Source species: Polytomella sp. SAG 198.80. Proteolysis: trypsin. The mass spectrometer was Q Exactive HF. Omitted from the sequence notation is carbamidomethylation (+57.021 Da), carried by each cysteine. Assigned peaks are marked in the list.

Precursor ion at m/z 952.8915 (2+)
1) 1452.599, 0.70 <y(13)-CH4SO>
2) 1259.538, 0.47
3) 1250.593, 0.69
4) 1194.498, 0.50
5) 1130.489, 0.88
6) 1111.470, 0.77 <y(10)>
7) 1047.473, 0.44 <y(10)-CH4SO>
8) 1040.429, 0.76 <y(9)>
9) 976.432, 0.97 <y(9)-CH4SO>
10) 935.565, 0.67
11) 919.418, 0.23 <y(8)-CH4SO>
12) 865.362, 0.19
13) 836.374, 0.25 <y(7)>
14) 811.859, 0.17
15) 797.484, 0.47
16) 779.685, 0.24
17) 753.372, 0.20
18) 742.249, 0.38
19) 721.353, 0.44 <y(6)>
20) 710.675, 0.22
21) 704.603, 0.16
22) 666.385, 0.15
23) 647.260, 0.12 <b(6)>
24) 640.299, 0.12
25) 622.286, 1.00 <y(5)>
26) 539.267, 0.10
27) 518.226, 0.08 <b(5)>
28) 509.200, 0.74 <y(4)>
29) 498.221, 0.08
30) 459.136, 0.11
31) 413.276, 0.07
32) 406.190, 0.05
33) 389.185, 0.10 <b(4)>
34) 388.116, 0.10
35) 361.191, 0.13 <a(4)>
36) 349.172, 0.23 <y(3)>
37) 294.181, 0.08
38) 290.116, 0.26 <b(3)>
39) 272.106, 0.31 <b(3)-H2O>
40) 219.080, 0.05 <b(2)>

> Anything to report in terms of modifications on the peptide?
Yes, modified as follows: oxidation on M7 and oxidation on M10.

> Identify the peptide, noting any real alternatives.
{"MSAVEEM(+15.99)AGM(+15.99)DVLCSDK": "almost certain"}